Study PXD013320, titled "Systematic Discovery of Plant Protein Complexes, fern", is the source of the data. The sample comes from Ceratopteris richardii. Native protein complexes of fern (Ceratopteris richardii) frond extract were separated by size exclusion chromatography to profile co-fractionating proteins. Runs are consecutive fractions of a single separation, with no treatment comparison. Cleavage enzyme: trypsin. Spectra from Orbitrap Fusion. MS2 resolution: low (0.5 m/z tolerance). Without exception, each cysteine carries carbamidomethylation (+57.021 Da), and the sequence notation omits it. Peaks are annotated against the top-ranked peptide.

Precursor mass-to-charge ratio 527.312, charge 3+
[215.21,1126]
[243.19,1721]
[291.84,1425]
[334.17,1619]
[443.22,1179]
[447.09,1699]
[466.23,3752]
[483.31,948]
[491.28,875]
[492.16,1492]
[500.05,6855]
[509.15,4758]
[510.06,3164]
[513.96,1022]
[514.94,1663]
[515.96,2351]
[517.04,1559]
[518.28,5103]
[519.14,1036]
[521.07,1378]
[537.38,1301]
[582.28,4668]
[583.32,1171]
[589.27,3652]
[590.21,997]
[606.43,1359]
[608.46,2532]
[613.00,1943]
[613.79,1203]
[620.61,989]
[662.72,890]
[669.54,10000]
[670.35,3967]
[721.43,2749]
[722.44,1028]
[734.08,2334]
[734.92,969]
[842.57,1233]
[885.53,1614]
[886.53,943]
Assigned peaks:
- y6, 582.28
- y6(2+), 291.84
- y11(2+), 613.00
- y12(2+) +I, 669.54
- y13(2+) +E, 734.08
- b2 +LE, 243.19
- b7, 885.53
- b7(2+), 443.22
- b8(2+) +L, 500.05
- a2, 215.21
- y6 iso1, 583.32
- b7 iso1, 886.53
Plausible peptides:
  LEIRPFELPALGPK [very likely]
Mods: none
Formula: C75H122N18O19
Matched intensity: 39%
Species: Ceratopteris richardii
Residues whose order the peaks leave open: R4-E7, P9-K14